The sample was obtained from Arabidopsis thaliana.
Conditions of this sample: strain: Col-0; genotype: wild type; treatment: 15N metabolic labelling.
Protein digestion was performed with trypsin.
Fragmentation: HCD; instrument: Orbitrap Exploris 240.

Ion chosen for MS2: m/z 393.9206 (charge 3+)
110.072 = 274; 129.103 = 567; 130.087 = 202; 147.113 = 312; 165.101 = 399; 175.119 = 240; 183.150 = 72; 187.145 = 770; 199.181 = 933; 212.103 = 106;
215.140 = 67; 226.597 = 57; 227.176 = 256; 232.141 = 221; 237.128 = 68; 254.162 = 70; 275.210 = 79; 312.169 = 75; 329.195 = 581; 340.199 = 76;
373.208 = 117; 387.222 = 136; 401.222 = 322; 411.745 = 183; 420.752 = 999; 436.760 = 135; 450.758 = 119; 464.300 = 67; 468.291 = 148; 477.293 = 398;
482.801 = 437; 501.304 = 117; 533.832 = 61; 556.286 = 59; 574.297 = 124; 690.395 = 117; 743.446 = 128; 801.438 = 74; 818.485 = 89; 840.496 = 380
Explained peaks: y1 (147.11); y3 (373.21); y4 (501.30); y6 (743.45); y7 (840.50); y7++ (420.75); y8++ (477.29); y9++ (533.83); b2 (227.18); y1-H2O (129.10); y1-NH3 (130.09); y7-H2O++ (411.75); y8-H2O++ (468.29); a2 (199.18); int PN (212.10); int PNK (340.20)
Possible identities:
* IILPNKKPEK: 99%
Error: +1.1 ppm
Explained intensity: 52%
Backbone bonds with an ion: 7 of 9
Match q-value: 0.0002
Order not shown by the fragments: N5-K6, P8-E9